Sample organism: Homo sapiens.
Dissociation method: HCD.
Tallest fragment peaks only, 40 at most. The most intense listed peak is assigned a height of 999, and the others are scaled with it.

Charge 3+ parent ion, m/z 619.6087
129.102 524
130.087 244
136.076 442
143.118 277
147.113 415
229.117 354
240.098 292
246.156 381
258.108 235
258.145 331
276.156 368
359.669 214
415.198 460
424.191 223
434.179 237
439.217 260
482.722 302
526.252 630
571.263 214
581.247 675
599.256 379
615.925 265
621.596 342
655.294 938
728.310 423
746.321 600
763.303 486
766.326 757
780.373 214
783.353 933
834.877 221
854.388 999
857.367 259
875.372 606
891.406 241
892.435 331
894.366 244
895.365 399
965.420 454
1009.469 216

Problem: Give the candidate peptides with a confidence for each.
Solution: EQHGFFEQAQESYEK 0.99

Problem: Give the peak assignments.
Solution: 147.113 y1; 276.156 y2; 439.217 y3; 526.252 y4; 655.294 y5; 783.353 y6; 854.388 y7; 258.108 b2; 599.256 b5; 746.321 b6; 875.372 b7; 129.102 y1-H2O; 130.087 y1-NH3; 258.145 y2-H2O; 766.326 y6-NH3; 965.420 y8-NH3; 482.722 y8-H2O++; 240.098 b2-H2O; 434.179 b4-H2O; 581.247 b5-H2O; 728.310 b6-H2O; 857.367 b7-H2O; 571.263 a5; 136.076 Imm-Y

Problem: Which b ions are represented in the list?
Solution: b2, b5, b6 and b7.